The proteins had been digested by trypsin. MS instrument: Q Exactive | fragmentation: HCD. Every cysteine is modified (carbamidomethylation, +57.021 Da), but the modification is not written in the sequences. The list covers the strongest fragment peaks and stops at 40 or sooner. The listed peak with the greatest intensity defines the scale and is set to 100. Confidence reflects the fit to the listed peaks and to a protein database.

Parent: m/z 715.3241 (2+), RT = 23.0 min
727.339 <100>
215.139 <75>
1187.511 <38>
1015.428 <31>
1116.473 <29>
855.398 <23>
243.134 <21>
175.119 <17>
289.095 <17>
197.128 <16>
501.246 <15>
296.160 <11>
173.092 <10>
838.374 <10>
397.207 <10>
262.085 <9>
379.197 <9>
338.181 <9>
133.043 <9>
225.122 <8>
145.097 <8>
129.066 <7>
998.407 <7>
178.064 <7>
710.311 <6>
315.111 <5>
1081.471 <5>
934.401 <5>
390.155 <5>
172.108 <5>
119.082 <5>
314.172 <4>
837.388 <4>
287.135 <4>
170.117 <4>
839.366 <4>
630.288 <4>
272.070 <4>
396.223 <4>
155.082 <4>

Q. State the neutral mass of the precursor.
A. First m/z − 1.00728, then × 2: 1428.634 Da.

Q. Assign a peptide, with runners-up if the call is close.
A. EIATCQPEYYR - confident, 99%

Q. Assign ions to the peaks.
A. 133.043 = imm. C(cam), 145.097 = internal AT-CO, 155.082 = internal AT-H2O, 173.092 = internal AT, 175.119 = y1, 215.139 = a2, 225.122 = b2-H2O, 243.134 = b2, 262.085 = internal TC, 289.095 = internal CQ, 296.160 = b3-H2O, 314.172 = b3, 338.181 = y2, 397.207 = b4-H2O, 501.246 = y3, 630.288 = y4, 710.311 = y5-NH3, 727.339 = y5, 837.388 = y6-H2O, 838.374 = y6-NH3, 855.398 = y6, 998.407 = y7-NH3, 1015.428 = y7, 1116.473 = y8, 1187.511 = y9

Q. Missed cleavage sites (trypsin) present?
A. No, none.

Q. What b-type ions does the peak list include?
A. b2 and b3.